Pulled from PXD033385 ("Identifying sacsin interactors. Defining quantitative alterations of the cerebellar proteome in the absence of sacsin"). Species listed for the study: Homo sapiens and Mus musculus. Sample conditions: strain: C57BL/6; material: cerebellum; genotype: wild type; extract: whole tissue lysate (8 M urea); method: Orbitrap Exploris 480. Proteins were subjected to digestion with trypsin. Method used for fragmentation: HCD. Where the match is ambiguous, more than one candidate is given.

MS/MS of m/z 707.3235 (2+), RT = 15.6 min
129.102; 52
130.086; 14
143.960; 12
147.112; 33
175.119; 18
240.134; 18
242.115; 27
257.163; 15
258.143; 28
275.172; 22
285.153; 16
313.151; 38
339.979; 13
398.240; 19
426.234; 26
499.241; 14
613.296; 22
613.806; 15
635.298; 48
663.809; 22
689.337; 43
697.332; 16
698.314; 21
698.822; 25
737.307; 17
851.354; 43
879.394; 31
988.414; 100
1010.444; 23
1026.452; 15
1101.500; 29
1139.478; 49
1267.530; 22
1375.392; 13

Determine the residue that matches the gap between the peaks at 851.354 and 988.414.
The gap amounts to 137.060; the matching residue is histidine (H) at residue mass 137.059.

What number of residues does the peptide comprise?
Peptide length = 13 residues.

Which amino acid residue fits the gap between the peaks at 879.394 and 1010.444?
The spacing comes out at 131.050. That corresponds to methionine (M), residue mass 131.040.

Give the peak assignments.
| m/z | ion |
|---|---|
| 129.102 | y(1)-H2O |
| 130.086 | y(1)-NH3 |
| 147.112 | y(1) |
| 242.115 | b(3) |
| 257.163 | y(2)-H2O |
| 258.143 | y(2)-NH3 |
| 275.172 | y(2) |
| 285.153 | a(4) |
| 313.151 | b(4) |
| 398.240 | a(5) |
| 426.234 | b(5) |
| 635.298 | y(11)++ |
| 663.809 | y(12)++ |
| 698.314 | p-H2O++ |
| 698.822 | p-H2O++ iso1 |
| 737.307 | y(6) |
| 851.354 | y(7) |
| 879.394 | b(9) |
| 988.414 | y(8) |
| 1010.444 | b(10) |
| 1101.500 | y(9) |
| 1139.478 | b(11) |
| 1267.530 | b(12) |

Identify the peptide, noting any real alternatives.
1. SGPALHNSDMEQK - 99%

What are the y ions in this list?
y1, y2, y6, y7, y8, y9, y11 and y12.

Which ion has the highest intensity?
It is y(8) at m/z 988.414: the last 8 residues (HNSDMEQK), charge 1+.

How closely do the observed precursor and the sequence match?
Compared with the calculated m/z (707.3250), the error amounts to -2.1 ppm.